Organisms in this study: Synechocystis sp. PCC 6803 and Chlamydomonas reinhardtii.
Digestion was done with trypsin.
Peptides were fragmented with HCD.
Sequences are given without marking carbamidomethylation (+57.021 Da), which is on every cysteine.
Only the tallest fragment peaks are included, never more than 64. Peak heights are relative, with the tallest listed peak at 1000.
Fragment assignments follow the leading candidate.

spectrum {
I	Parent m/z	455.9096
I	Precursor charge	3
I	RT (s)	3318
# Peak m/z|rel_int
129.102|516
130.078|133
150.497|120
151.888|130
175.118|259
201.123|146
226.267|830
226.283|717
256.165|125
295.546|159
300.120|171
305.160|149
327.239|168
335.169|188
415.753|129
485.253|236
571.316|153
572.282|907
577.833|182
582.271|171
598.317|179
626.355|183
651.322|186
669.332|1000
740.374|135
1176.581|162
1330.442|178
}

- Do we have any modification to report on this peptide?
  No, there is none to report.

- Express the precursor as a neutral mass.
  From (m/z − 1.00728) × 3 we get 1364.707 Da.

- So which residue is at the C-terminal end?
  Residue: arginine (R).

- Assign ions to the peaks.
  y1 +R: 175.12
y3 +YF: 485.25
y4 +S: 572.28
y5 +P: 669.33
y5(2+): 335.17
y6 +A: 740.37
b3 +VKV: 327.24
b5(2+) +PS: 256.17
b6 +D: 626.36
y2-17: 305.16
y5-18: 651.32
PSD internal: 300.12

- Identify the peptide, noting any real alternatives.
  VKVPSDAPSYFR
Confidence in the match: 98%

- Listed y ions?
  y1, y3, y4, y5 and y6.

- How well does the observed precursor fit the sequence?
  -1.4 ppm, based on a calculated m/z of 455.9102.